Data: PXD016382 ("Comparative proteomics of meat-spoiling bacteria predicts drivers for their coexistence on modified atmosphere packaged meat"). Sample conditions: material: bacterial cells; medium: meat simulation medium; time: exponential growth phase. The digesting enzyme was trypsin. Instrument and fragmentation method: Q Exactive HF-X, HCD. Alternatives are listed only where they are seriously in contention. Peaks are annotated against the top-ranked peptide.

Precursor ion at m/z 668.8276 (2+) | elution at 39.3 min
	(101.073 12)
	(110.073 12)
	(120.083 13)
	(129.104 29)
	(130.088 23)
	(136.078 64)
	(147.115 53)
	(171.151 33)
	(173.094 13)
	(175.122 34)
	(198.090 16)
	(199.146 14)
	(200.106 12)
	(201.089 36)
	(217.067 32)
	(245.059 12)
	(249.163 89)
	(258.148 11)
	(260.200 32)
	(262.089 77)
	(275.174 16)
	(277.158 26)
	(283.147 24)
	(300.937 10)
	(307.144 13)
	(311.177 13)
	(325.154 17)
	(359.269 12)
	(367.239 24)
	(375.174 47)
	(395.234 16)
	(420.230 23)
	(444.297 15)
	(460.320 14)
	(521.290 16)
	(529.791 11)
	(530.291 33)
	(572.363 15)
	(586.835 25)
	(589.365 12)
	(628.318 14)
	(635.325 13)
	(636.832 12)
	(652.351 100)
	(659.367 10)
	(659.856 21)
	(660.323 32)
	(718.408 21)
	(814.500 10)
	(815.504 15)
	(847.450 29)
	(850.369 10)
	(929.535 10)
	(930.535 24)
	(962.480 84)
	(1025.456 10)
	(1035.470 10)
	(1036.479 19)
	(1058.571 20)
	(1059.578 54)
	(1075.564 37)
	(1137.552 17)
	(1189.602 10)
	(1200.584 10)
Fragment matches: y(1) +K (147.115) | y(2) +I (260.200) | y(3) +V (359.269) | y(4) +T (460.320) | y(5) +E (589.365) | y(6) +E (718.408) | y(7) +E (847.450) | y(8) +D (962.480) | y(9) +L (1075.564) | y(10) +N (1189.602) | b(2) +M(+15.99)N (262.089) | b(3) +L (375.174) | y(1)-18 (129.104) | y(1)-17 (130.088) | b(2)-64 (198.090) | b(2)-17 (245.059) | b(3)-64 (311.177) | p-64^2 (636.832)
Candidate peptides: {"M(+15.99)NLDEEETVIK": "very high, 99%"}
PTMs: oxidation on M1
Formula: C55H93N13O23S
Precursor error: +13.3 ppm
Matched intensity: 34%
Backbone bonds with an ion: 10 of 10
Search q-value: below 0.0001
Observed mass: 1335.641 Da